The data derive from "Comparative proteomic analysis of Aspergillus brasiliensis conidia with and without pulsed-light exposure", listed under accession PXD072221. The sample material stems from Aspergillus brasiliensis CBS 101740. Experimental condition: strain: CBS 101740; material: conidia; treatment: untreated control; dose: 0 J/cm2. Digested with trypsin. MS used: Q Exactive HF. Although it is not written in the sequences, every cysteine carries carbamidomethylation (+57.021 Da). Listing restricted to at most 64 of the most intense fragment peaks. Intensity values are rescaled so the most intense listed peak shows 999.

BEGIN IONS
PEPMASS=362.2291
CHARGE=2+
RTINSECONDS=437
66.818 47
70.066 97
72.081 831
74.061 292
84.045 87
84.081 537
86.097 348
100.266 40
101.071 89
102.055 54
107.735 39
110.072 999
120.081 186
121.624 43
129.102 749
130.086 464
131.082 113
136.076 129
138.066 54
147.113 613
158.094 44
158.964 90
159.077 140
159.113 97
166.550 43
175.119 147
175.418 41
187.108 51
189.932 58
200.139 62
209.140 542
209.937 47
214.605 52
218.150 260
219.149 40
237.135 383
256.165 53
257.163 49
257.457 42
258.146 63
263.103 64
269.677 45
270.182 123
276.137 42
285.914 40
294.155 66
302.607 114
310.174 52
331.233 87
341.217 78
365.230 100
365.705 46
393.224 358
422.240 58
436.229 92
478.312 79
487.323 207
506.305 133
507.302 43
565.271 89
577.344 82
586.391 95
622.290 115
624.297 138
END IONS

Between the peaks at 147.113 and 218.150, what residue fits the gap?
Subtraction gives 71.037, which matches the residue mass of alanine (A) (71.037).

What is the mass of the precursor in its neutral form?
722.444 Da, which is the difference m/z − 1.00728 multiplied by 2.

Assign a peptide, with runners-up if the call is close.
HVGVLAK (near certain, 99%)

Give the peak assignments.
72.081: imm V; 84.081: imm K-NH3; 86.097: imm L/I; 110.072: imm H; 129.102: y1-H2O+; 130.086: y1-NH3+; 147.113: y1+; 200.139: y2-H2O+; 209.140: a2+; 218.150: y2+; 237.135: b2+; 256.165: internal VGV; 270.182: internal GVL; 294.155: b3+; 331.233: y3+; 341.217: internal GVLA; 365.230: a4+; 393.224: b4+; 478.312: a5+; 487.323: y5+; 506.305: b5+; 577.344: b6+; 586.391: y6+

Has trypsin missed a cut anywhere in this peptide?
Missed sites: 0.